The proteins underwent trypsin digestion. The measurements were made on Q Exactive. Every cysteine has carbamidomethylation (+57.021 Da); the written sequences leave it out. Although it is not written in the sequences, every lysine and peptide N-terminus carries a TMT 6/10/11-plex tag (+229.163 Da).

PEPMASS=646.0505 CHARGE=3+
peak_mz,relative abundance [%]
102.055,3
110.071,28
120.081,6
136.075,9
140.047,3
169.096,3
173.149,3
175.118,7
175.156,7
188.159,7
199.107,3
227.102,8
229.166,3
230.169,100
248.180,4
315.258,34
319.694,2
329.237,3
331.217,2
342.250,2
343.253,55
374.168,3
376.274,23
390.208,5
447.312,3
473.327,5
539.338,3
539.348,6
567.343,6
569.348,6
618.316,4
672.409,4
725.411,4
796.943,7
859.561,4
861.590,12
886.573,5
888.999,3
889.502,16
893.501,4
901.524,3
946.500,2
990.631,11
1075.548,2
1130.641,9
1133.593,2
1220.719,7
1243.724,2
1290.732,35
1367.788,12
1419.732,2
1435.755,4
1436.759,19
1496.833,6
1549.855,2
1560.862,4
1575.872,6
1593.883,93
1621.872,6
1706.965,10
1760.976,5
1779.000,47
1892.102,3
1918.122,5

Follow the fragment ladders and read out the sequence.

Given a precursor m/z of 646.0505 and a charge of 3+, the neutral mass equals 1935.130 Da.

y ladder as read from the C-terminus, with water plus a proton (19.018) as the base:
y1 376.274: +357.256 = K(+229.16)
y3 861.590: +485.316 = a mass that would fit K(+229.16) + Q
y4 990.631: +129.041 = E
y6 1220.719: +230.088 = a mass that would fit E + T
y7 1367.788: +147.069 = F
y8 1496.833: +129.045 = E
y9 1593.883: +97.050 = P
Gap from the last y ion to MH+: 342.25 = L/I with the terminal +229.16

b series, N-terminal residue first, counted from a proton (1.007):
b1 343.253: +342.246 = L/I with the terminal +229.16
b3 569.348: +226.095 = a mass that would fit E + P
b? 946.500: +377.152 = a stretch that the mass alone does not identify
b? 1075.548: +129.048 = E
b? 1560.862: +485.314 = a mass that would fit K(+229.16) + Q
Last b -> MH+ - H2O (whole peptide): 357.26 = K(+229.16)

Sequence with mass gaps: LPEF<230.088>E<485.314>K. L is written for L/I.

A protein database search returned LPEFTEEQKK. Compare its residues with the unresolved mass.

230.088 Da is TE, whose residues add up to 230.090.
485.314 Da is QK(+229.16), whose residues add up to 485.316.
Its calculated mass is 1935.129 Da, and the precursor gives 1935.130.

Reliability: near certain
Annotated peaks: [(102.06, "Imm-E"), (120.08, "Imm-F"), (230.17, "cleaved tag"), (315.26, "a1"), (343.25, "b1"), (374.17, "internal PEF"), (376.27, "y1"), (569.35, "b3"), (861.59, "y3"), (946.50, "b6"), (990.63, "y4"), (1075.55, "b7"), (1220.72, "y6"), (1367.79, "y7"), (1496.83, "y8"), (1560.86, "b9"), (1575.87, "y9-H2O"), (1593.88, "y9")]